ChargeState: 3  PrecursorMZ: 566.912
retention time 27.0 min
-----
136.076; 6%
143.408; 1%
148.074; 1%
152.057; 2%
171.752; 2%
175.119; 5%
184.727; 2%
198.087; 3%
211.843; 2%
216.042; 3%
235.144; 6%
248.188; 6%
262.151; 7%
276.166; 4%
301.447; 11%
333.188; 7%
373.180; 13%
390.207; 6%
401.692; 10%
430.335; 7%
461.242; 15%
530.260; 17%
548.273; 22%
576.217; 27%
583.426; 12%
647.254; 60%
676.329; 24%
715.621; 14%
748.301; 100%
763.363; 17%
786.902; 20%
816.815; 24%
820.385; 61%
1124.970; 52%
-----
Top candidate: [TMT6plex]-C[Carbamidomethyl]ASQSGMTAY[Phospho]GTR (99%)
Share of listed intensity explained: 65%
Bond coverage: 11 of 12
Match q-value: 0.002
Species: Homo sapiens
Precursor neutral mass: 1697.714 Da
Order taken from the database: C1-A2
Peaks accounted for:
136.076  imm. Y
175.119  y1
216.042  imm. Y(ph)
276.166  y2
333.188  y3
461.242  b2
530.260  b3-H2O
548.273  b3
576.217  y4
647.254  y5
676.329  b4
748.301  y6
763.363  b5
820.385  b6

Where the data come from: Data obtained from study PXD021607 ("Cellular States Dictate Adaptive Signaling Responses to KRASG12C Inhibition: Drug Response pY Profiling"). The sample was prepared from Homo sapiens. The study asks how KRAS G12C mutant lung cancer cell lines adapt their signaling after short-term treatment with the covalent KRAS G12C inhibitor ARS-1620. Phosphotyrosine peptides from untreated and treated cell lines were enriched, TMT-multiplexed and profiled to compare signaling between epithelial and mesenchymal subtypes. Sample details: material: KRAS G12C lung cancer cell lines; genotype: KRAS G12C; extract: phosphotyrosine peptide enrichment (anti-pY-1000 and IMAC). The protease here was trypsin. Instrument for these spectra: Q Exactive.